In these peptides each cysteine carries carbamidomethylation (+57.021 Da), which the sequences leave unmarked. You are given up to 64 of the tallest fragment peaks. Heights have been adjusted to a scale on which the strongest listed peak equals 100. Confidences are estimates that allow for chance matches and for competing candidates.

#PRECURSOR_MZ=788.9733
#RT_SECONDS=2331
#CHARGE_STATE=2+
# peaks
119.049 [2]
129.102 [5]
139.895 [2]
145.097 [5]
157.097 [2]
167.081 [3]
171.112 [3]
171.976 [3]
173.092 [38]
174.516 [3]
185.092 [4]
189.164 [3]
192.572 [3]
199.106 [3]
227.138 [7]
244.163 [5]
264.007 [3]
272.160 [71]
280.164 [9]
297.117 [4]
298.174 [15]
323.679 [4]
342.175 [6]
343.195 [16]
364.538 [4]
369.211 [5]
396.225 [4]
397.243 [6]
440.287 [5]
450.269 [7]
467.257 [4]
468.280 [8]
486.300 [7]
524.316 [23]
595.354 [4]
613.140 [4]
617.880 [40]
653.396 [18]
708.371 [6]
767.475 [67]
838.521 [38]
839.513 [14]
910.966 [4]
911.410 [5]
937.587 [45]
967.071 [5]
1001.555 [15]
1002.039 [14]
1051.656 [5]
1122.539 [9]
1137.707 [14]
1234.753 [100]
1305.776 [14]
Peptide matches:
- TAVAPSLVAPALNKPK (prob. 99%)
Modifications: none
Calculated monoisotopic mass: 1575.9348 Da
Precursor mass error: -1.8 ppm
Intensity explained: 80%
Backbone bonds with an ion: 9 of 15
From protein: Microtubule-associated protein RP/EB family member 1 (MAPRE1, Q15691)
Neutral mass: 1575.932 Da
Residues the ladder does not order: T1-A2, S6-L7, P10-L12, N13-K14, P15-K16
Interpreted peaks: 244.163 is y2; 486.300 is y4; 767.475 is y7; 838.521 is y8; 937.587 is y9; 1137.707 is y11; 1234.753 is y12; 617.880 is y12²⁺; 1305.776 is y13; 653.396 is y13²⁺; 173.092 is b2; 272.160 is b3; 343.195 is b4; 129.102 is y1-H2O; 227.138 is y2-NH3; 145.097 is a2; 157.097 is PS-CO internal; 167.081 is PS-H2O internal; 171.112 is AV internal; 185.092 is PS internal; 280.164 is PSL-H2O internal; 298.174 is PSL internal; 369.211 is APSL internal; 396.225 is PALN internal; 397.243 is PSLV internal; 468.280 is PSLVA internal; 524.316 is PALNK internal

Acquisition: The material is from Homo sapiens. Fragmentation = HCD.